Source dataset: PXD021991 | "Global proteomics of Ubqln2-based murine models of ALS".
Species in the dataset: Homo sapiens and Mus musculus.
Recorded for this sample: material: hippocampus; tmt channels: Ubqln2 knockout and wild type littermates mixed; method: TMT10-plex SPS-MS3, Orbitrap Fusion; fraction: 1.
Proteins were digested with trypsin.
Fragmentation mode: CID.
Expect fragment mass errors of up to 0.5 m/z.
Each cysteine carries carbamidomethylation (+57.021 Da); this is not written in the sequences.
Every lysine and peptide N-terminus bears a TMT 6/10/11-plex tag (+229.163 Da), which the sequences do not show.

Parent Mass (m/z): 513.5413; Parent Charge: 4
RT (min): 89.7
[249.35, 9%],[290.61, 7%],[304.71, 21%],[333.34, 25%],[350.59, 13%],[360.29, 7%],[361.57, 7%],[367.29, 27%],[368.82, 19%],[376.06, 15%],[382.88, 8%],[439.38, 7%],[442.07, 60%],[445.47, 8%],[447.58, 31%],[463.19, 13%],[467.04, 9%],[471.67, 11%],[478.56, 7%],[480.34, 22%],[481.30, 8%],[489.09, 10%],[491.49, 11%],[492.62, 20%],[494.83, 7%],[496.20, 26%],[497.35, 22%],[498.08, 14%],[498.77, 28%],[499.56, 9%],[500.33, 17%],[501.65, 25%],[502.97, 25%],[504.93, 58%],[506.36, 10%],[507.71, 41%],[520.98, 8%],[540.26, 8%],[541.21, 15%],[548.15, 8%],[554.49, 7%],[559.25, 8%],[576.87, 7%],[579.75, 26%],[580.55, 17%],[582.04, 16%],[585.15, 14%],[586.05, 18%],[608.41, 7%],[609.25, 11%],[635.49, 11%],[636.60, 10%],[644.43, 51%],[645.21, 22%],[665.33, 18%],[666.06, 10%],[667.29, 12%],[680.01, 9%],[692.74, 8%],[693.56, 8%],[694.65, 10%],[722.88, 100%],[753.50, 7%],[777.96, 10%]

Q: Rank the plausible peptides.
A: HLQGVEFEMRPPLLR
Posterior probability: 99%

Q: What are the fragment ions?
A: 304.71 b3++, 333.34 b4++, 367.29 b1, 382.88 b5++, 442.07 y7++, 447.58 b6++, 480.34 b2 or y4-H2O, 506.36 y8++, 520.98 b7++, 608.41 b3, 644.43 y10++, 665.33 b4, 722.88 y12++

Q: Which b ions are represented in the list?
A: b1, b3, b4, b5, b6 and b7.

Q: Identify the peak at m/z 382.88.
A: m/z 382.88 is assigned as b5++, that is, the first 5 residues (HLQGV), charge 2+.